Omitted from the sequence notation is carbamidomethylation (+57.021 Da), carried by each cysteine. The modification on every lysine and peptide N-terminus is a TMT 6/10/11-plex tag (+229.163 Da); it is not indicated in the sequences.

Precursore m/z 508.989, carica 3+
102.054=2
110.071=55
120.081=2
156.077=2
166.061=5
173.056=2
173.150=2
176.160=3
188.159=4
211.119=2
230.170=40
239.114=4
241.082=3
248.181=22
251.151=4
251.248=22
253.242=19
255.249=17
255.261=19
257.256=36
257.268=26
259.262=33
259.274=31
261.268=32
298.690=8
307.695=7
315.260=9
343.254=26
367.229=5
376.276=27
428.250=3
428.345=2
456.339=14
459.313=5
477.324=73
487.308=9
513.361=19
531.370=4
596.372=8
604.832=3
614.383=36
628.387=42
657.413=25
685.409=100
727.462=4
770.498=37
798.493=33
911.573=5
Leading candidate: LLGN(deam)GIIHTK (0.99)
Modifications: deamidation on N4
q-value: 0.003
Marked peaks: 110.07 = immonium H, 173.06 = GN(deam) internal, 211.12 = HT-CO internal, 230.17 = whole tag, 239.11 = HT internal, 251.15 = IH internal, 298.69 = y3-H2O^2, 307.70 = y3^2, 315.26 = a1, 343.25 = b1, 376.28 = y1, 428.35 = a2, 456.34 = b2, 459.31 = y2-H2O, 477.32 = y2, 513.36 = b3, 596.37 = y3-H2O, 614.38 = y3, 628.39 = b4, 657.41 = a5, 685.41 = b5, 727.46 = y4, 770.50 = a6, 798.49 = b6, 911.57 = b7

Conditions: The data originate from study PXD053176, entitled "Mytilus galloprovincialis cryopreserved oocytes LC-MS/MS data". The biological material was derived from Mytilus galloprovincialis. Experimental condition: material: oocytes; multiplexed conditions: seawater control, DMSO 1.5 M, ethylene glycol 1.5 M, each cryoprotectant with flash freezing or monitored slow freezing; fraction: 6. The protease used was trypsin. What were the spectra measured on? LTQ Orbitrap Elite.